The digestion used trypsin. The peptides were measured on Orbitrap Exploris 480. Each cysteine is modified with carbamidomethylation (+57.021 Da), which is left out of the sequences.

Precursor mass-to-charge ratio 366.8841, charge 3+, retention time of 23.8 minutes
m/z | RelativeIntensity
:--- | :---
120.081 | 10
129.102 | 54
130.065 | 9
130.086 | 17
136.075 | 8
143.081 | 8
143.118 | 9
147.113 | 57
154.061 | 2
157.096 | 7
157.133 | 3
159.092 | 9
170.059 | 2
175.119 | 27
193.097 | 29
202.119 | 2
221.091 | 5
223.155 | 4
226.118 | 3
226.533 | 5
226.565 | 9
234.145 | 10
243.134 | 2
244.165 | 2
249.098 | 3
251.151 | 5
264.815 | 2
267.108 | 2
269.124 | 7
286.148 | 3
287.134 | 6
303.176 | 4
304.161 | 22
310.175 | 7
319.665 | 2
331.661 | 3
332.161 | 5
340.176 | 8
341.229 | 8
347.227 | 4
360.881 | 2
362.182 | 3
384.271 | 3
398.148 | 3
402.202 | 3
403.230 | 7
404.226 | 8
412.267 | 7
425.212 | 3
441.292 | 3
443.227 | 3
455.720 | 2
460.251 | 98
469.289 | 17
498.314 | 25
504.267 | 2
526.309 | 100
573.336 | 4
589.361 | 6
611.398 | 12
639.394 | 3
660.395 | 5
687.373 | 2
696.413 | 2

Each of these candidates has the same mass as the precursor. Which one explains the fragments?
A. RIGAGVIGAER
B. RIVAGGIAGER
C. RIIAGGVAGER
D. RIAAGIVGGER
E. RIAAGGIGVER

Choice E, RIAAGGIGVER.

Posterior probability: 99%
Fragment assignments: b6 = 526.309, y4 = 460.251, internal-GV-CO = 129.102, y1 = 175.119, a6 = 498.314, y2 = 304.161, b5 = 469.289, a7 = 611.398, internal-AA = 143.081, b3 = 341.229, y3 = 403.230, internal-GV = 157.096, b4 = 412.267, y2-NH3 = 287.134, y5 = 573.336, y4-NH3 = 443.227, b7 = 639.394, a5 = 441.292, y2-H2O = 286.148, a4 = 384.271, b8 = 696.413, y3 2+ = 202.119, y7 = 687.373, precursor-H2O 3+ = 360.881